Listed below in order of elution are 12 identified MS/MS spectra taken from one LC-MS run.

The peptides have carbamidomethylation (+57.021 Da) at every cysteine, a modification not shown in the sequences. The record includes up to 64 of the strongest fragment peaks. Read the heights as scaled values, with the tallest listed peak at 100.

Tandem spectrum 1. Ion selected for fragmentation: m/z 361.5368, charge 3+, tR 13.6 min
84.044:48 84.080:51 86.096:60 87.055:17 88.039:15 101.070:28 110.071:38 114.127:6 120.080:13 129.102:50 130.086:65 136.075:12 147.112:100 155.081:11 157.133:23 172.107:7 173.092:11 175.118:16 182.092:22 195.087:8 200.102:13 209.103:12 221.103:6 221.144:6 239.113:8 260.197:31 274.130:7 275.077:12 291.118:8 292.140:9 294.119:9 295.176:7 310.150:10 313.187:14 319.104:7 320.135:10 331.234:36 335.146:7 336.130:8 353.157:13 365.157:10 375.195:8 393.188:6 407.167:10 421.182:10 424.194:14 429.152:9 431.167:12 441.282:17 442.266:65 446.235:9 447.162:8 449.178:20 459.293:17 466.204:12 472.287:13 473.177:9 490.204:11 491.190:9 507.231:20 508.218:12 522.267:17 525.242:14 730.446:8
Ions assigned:
84.044 → Q-NH3 immonium
84.080 → K-NH3 immonium
86.096 → L/I immonium
87.055 → a1
101.070 → Q immonium
110.071 → H immonium
129.102 → y1-H2O
130.086 → y1-NH3
147.112 → y1
155.081 → internal AT-H2O
172.107 → internal QA-CO
173.092 → internal AT
200.102 → internal QA
209.103 → internal HA
221.103 → internal TH-H2O
239.113 → internal TH
260.197 → y2
292.140 → internal THA-H2O
310.150 → internal THA
313.187 → internal QAI
331.234 → y3
335.146 → b3-H2O
336.130 → b3-NH3
353.157 → b3
407.167 → b4-NH3
424.194 → b4
441.282 → y4-H2O
442.266 → y4-NH3
459.293 → y4
507.231 → b5-H2O
508.218 → b5-NH3
525.242 → b5
730.446 → y7
Proposed sequence: NTHATVQAIK, confident, 99%
Precursor error: +0.5 ppm | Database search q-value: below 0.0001 | Order not shown by the fragments: N1-H3

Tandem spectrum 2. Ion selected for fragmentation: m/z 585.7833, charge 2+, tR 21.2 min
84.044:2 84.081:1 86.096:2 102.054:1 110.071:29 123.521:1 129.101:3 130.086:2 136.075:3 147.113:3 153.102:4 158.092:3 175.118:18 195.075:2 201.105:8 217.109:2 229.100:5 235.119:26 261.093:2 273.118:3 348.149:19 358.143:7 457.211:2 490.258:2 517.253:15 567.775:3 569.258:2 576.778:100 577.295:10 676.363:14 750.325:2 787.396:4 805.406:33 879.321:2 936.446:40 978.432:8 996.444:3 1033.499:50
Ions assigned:
84.044 → E-H2O immonium
86.096 → L/I immonium
102.054 → E immonium
110.071 → H immonium
158.092 → y1-NH3
175.118 → y1
201.105 → internal PM-CO
217.109 → b2-H2O
229.100 → internal PM
235.119 → b2
273.118 → y2-NH3
348.149 → b3-H2O
358.143 → internal PME
457.211 → internal PMEV
490.258 → y4
517.253 → y9++
576.778 → p-H2O++
577.295 → y5
676.363 → y6
750.325 → b7-H2O
787.396 → y7-H2O
805.406 → y7
936.446 → y8
978.432 → b9-H2O
996.444 → b9
1033.499 → y9
Proposed sequence: HPMEVSSLDR, confident, 99%
Precursor error: +1.8 ppm | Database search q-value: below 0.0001 | Order not shown by the fragments: S7-D9

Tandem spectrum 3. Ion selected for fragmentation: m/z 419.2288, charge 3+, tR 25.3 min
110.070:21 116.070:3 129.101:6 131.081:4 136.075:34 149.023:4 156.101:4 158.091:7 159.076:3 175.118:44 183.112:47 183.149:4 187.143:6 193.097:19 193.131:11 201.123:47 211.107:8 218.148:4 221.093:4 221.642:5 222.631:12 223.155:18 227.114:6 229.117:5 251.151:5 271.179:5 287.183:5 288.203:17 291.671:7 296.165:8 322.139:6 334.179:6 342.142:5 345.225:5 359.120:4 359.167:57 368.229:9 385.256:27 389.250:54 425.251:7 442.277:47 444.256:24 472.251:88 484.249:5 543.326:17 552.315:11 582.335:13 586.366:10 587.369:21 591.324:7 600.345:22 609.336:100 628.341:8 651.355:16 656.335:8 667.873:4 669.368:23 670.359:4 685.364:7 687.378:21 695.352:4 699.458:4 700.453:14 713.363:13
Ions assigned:
131.081 → internal GT-CO
158.091 → y1-NH3
159.076 → internal GT
175.118 → y1
193.131 → y3++
201.123 → internal DL-CO
221.642 → y4++
227.114 → b2-NH3
229.117 → internal DL
271.179 → y2-NH3
288.203 → y2
291.671 → y6-H2O++
342.142 → b3-NH3
359.167 → b3
368.229 → y3-NH3
385.256 → y3
425.251 → y4-NH3
442.277 → y4
444.256 → a4
472.251 → b4
543.326 → y5
582.335 → y6-H2O
600.345 → y6
628.341 → p++
656.335 → b6
669.368 → y7-H2O
685.364 → a7
687.378 → y7
695.352 → b7-H2O
713.363 → b7
Proposed sequence: SRDLPSGTGPLR, confident, 99%
Precursor error: -2.8 ppm | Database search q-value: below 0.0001 | Order not shown by the fragments: S1-D3

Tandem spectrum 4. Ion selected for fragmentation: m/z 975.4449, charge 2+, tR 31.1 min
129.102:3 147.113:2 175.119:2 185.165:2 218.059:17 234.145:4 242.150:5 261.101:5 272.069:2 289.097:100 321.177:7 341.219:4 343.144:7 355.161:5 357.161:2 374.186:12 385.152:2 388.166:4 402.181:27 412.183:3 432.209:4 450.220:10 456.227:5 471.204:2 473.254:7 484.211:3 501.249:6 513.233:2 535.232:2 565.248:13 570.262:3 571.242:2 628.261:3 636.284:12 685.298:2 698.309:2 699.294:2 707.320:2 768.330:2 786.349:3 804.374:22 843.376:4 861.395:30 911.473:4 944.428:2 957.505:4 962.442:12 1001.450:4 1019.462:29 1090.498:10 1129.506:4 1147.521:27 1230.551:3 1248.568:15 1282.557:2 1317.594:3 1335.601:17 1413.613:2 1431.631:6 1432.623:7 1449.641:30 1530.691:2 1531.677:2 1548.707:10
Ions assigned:
129.102 → y1-H2O
147.113 → y1
218.059 → b2
234.145 → y2
242.150 → internal GAL
261.101 → a3
289.097 → b3
321.177 → y3
341.219 → internal GALV
355.161 → internal PAAD
374.186 → a4
402.181 → b4
432.209 → y4-H2O
450.220 → y4
473.254 → a5
501.249 → b5
565.248 → y5
636.284 → y6
685.298 → b7-NH3
707.320 → y7
786.349 → b8-NH3
804.374 → y8
861.395 → y9
944.428 → y10-H2O
962.442 → y10
1001.450 → y11-H2O
1019.462 → y11
1090.498 → y12
1147.521 → y13
1230.551 → y14-H2O
1248.568 → y14
1317.594 → y15-H2O
1335.601 → y15
1431.631 → y16-H2O
1432.623 → y16-NH3
1449.641 → y16
1530.691 → y17-H2O
1531.677 → y17-NH3
1548.707 → y17
Proposed sequence: CGALVNSTGAGTGPAADESSK, confident, 99%
Precursor error: -2.2 ppm | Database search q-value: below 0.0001 | Order not shown by the fragments: C1-G2

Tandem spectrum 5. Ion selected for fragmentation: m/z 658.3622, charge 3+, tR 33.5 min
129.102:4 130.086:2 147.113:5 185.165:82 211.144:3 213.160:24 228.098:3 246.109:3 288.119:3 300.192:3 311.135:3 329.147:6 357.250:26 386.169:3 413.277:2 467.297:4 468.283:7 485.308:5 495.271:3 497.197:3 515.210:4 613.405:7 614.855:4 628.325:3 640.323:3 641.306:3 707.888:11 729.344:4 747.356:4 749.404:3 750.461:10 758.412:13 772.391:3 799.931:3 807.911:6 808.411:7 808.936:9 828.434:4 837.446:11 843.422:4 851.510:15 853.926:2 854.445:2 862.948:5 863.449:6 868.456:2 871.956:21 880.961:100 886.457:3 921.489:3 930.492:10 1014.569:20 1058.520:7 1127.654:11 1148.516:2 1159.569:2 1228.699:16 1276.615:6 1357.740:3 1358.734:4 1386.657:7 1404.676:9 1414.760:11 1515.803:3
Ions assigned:
129.102 → y1-H2O
130.086 → y1-NH3
147.113 → y1
185.165 → a2
211.144 → internal PL
213.160 → b2
228.098 → internal SGT-H2O
246.109 → internal SGT
288.119 → internal TGE
300.192 → b3
357.250 → y3
467.297 → y4-H2O
468.283 → y4-NH3
485.308 → y4
613.405 → y5
614.855 → y10++
707.888 → y12++
749.404 → y13-H2O++
750.461 → y6
758.412 → y13++
799.931 → y14-H2O++
808.936 → y14++
828.434 → y15-H2O++
837.446 → y15++
851.510 → y7
871.956 → y16-H2O++
880.961 → y16++
921.489 → y17-H2O++
930.492 → y17++
1014.569 → y8
1127.654 → y9
1228.699 → y10
1357.740 → y11
1358.734 → y11 M+1
1414.760 → y12
1515.803 → y13
Proposed sequence: LVSGTTGETLYTHKQPLK, confident, 99%
Precursor error: +0.9 ppm | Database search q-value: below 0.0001 | Order not shown by the fragments: P16-L17

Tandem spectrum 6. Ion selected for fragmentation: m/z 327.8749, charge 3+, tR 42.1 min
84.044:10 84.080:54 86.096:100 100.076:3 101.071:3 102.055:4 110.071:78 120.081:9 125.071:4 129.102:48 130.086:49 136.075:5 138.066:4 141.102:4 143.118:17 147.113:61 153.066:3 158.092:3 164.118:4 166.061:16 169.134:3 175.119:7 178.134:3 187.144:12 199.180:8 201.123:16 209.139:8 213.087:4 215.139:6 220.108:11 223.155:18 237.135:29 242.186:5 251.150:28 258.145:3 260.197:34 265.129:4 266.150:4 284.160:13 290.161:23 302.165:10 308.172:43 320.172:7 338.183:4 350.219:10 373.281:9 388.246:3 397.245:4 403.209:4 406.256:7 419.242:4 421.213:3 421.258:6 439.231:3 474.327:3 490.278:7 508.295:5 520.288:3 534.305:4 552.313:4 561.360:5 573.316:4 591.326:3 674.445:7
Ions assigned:
84.080 → K-NH3 immonium
86.096 → L/I immonium
110.071 → H immonium
129.102 → y1-H2O
130.086 → y1-NH3
143.118 → a2
147.113 → y1
187.144 → y3++
201.123 → internal LS
209.139 → internal VH-CO
215.139 → internal TL
223.155 → internal HL-CO
237.135 → internal VH
242.186 → y2-H2O
251.150 → internal HL
260.197 → y2
290.161 → b3-H2O
308.172 → b3
320.172 → internal HLS-H2O
338.183 → internal HLS
350.219 → internal VHL
373.281 → y3
406.256 → y7++
421.258 → b4
439.231 → internal HLST
474.327 → y4
490.278 → b5-H2O
561.360 → y5
591.326 → b6-H2O
674.445 → y6
Proposed sequence: AVHLSTLLK, confident, 99%
Precursor error: +1.0 ppm | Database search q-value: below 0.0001 | Order not shown by the fragments: A1-V2

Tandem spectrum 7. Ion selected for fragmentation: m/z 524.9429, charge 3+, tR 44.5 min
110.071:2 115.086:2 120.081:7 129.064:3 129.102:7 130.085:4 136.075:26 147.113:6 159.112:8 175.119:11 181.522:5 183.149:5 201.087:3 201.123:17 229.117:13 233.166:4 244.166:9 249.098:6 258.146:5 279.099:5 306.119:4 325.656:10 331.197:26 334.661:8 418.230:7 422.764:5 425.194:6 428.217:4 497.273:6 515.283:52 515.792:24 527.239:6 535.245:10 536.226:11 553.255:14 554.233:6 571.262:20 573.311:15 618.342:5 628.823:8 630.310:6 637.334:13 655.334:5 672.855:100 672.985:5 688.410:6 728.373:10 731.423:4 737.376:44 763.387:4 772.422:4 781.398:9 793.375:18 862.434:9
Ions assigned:
120.081 → F immonium
175.119 → y1
201.087 → internal EA
201.123 → a2
229.117 → b2
422.764 → y7++
428.217 → b4
515.792 → y9++
573.311 → y10++
628.823 → y11-NH3++
637.334 → y11++
672.855 → y12++
688.410 → y6
728.373 → y13-H2O++
737.376 → y13++
Proposed sequence: VEAQDGERPVGLFR, confident, 99%
Precursor error: +0.8 ppm | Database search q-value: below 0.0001 | Order not shown by the fragments: G6-E7, P9-F13

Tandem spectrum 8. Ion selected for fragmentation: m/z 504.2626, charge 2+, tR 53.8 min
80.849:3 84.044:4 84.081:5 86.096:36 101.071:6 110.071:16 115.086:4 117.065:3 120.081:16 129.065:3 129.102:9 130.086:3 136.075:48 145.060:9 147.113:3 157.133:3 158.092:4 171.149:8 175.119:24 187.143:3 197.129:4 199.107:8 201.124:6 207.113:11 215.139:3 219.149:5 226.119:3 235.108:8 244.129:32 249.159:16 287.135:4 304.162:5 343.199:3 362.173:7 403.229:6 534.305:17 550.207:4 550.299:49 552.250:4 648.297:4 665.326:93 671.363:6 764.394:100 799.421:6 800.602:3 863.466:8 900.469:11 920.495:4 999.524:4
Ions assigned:
84.044 → E-H2O immonium
117.065 → a2
120.081 → F immonium
145.060 → b2
158.092 → y1-NH3
175.119 → y1
226.119 → b3-H2O
244.129 → b3
287.135 → y2-NH3
304.162 → y2
343.199 → b4
362.173 → internal VDF
403.229 → y3
550.299 → y4
648.297 → y5-NH3
665.326 → y5
764.394 → y6
863.466 → y7
Proposed sequence: SGVVDFVER, confident, 99%
Precursor error: +2.3 ppm | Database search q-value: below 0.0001 | Order not shown by the fragments: S1-G2
Probably mixed in: YISFVTQHPVYR/3 at m/z 503.93, with y4 534.305, y5 671.363, y6 799.421, y7 900.469

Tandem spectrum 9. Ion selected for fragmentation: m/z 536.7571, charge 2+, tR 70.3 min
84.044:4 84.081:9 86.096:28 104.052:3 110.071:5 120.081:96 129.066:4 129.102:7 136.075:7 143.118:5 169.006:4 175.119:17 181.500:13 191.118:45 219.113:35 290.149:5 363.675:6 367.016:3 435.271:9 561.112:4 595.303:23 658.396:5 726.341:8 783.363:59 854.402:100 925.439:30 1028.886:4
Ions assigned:
86.096 → L/I immonium
104.052 → M immonium
120.081 → F immonium
129.066 → internal AG
175.119 → y1
191.118 → a2
219.113 → b2
290.149 → b3
363.675 → y5++
435.271 → y3
595.303 → y4
726.341 → y5
783.363 → y6
854.402 → y7
925.439 → y8
Proposed sequence: FAAGMCFLR, confident, 99%
Precursor error: +0.2 ppm | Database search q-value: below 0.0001 | Order not shown by the fragments: F7-L8

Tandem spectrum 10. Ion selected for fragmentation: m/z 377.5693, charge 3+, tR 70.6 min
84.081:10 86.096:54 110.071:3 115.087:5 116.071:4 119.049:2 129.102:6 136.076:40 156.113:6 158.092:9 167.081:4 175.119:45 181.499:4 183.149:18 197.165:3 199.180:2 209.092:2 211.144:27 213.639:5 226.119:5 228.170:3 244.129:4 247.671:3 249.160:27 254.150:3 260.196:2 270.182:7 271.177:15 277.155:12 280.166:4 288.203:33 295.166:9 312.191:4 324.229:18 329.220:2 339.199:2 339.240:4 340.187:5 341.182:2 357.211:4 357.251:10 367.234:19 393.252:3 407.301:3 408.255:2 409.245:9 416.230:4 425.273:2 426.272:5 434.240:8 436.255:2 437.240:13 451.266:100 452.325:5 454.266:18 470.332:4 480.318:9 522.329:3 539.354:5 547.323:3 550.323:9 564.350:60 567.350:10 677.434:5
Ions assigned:
84.081 → K-NH3 immonium
86.096 → L/I immonium
136.076 → Y immonium
158.092 → y1-NH3
175.119 → y1
183.149 → internal PL-CO
211.144 → internal PL
226.119 → b2-H2O
244.129 → b2
249.160 → internal LY-CO
271.177 → y2-NH3
277.155 → internal LY
288.203 → y2
324.229 → internal PLL
339.240 → internal KPL
341.182 → b3
426.272 → a4
434.240 → y3-NH3
436.255 → b4-H2O
437.240 → b4-NH3
451.266 → y3
452.325 → internal KPLL
454.266 → b4
539.354 → a5
547.323 → y4-NH3
550.323 → b5-NH3
564.350 → y4
567.350 → b5
677.434 → y5
Proposed sequence: DKPLLLYLR, confident, 99%
Precursor error: +0.1 ppm | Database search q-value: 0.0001 | Order not shown by the fragments: D1-K2

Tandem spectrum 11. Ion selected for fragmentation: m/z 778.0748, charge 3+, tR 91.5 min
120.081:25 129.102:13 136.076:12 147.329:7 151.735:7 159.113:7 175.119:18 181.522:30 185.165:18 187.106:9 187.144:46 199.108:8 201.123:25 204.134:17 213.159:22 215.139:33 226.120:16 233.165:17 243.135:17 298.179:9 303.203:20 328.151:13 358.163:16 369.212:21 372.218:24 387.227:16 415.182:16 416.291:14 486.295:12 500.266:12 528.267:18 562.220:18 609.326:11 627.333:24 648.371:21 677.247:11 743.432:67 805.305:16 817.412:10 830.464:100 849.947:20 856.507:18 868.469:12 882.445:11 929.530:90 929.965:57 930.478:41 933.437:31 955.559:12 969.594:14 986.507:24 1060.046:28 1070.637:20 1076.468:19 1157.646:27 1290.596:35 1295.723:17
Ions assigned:
129.102 → y1-H2O
185.165 → internal IV-CO
187.106 → y2-NH3
187.144 → a2
199.108 → internal PT
204.134 → y2
213.159 → internal IV
215.139 → b2
243.135 → internal LE
298.179 → b3-H2O
303.203 → y3
328.151 → internal PTE
358.163 → internal LED
369.212 → b4-H2O
372.218 → y7++
387.227 → b4
415.182 → internal SPTE
416.291 → y4
486.295 → b5
743.432 → y7
830.464 → y8
929.530 → y9
933.437 → b9
1157.646 → y11
1290.596 → b12
Proposed sequence: TLTAVQDGM(ox)LEDIVSPTEIVGK, fairly confident, 90%
Precursor error: +6.3 ppm | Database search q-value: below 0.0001 | Order not shown by the fragments: T1-L2, T3-A4, Q6-M9, L10-E11, P16-E18, G21-K22

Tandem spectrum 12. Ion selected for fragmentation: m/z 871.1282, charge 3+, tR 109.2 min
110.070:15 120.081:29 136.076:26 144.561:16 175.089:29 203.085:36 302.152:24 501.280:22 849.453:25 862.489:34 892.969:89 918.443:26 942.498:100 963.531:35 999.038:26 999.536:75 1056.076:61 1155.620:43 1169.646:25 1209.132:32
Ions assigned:
110.070 → H immonium
120.081 → F immonium
175.089 → a2
203.085 → b2
302.152 → b3
501.280 → y5
849.453 → y16++
862.489 → y8
892.969 → y17++
942.498 → y18++
999.038 → y19++
999.536 → y9
1056.076 → y20++
1155.620 → y22++
1169.646 → y11
Proposed sequence: AMVAQNLVSDVSLNAVHTFLSPAAR, fairly confident, 90%
Precursor error: +1.5 ppm | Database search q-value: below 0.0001 | Order not shown by the fragments: A1-M2, A4-Q5, D10-N14, A15-V16, T18-L20, S21-R25

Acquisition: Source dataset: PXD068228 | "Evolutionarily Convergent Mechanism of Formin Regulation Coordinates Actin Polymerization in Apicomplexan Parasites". The sample material stems from Toxoplasma gondii ME49. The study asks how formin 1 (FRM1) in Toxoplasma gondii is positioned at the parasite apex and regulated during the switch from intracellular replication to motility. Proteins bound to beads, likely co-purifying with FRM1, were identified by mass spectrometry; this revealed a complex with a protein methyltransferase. The sample: strain: ME49; extract: in-gel tryptic digest. Digestion enzyme: trypsin. Recorded on Orbitrap Eclipse.